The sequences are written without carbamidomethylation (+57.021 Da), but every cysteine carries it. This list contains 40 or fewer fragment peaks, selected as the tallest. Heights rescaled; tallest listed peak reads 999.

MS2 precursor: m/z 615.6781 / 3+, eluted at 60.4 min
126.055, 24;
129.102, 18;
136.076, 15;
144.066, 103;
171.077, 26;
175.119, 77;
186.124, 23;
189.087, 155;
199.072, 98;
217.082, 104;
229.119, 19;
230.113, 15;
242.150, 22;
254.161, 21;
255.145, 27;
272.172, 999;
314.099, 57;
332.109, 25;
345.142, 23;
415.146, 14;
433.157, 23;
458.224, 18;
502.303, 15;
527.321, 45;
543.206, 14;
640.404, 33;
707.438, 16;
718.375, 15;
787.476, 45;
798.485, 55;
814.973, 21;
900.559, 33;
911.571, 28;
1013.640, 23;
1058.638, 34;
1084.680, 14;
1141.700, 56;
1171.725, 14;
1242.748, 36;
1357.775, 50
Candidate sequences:
- DTDTGALLFIGKILDPR: 0.99
Neutral mass: 1844.012 Da
Peak identities: 175.119 (y(1)); 186.124 (internal GK); 189.087 (a(2)); 199.072 (b(2)-18); 217.082 (b(2)); 229.119 (internal LD); 230.113 (internal TGA); 242.150 (internal GAL); 254.161 (y(2)-18); 255.145 (y(2)-17); 272.172 (y(2)); 314.099 (b(3)-18); 332.109 (b(3)); 345.142 (internal DTGA); 415.146 (b(4)-18); 433.157 (b(4)); 543.206 (b(6)-18); 798.485 (y(7)); 814.973 (y(15)^2); 911.571 (y(8)); 1058.638 (y(9)); 1171.725 (y(10))

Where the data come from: The sample is from Homo sapiens. The digest was prepared with trypsin. Fragmentation method: HCD.